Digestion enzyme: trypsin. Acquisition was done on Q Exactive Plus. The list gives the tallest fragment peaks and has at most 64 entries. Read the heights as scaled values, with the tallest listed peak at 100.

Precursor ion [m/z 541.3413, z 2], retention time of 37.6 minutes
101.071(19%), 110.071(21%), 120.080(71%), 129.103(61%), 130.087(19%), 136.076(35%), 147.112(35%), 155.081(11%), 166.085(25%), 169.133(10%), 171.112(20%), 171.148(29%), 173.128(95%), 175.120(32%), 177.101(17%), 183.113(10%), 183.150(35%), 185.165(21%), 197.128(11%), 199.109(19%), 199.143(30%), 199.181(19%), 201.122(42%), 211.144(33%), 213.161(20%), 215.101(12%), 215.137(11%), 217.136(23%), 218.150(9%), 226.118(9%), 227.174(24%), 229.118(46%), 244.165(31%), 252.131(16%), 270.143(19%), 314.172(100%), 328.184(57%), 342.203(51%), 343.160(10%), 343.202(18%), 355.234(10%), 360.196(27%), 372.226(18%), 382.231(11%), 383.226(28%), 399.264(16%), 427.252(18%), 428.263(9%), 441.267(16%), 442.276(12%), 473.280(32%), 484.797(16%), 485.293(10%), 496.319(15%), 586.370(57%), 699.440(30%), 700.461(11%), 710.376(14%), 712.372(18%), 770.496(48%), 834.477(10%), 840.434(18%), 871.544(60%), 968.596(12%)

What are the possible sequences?
LPTAILIGQR
ID confidence: 99%

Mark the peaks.
175.120 [y1]; 360.196 [y3]; 473.280 [y4]; 586.370 [y5]; 699.440 [y6]; 770.496 [y7]; 871.544 [y8]; 968.596 [y9]; 484.797 [y9(2+)]; 211.144 [b2]; 383.226 [b4]; 496.319 [b5]; 183.150 [a2]; 355.234 [a4]; 270.143 [int(PTA)]; 399.264 [int(TAIL)]; 101.071 [Q immonium]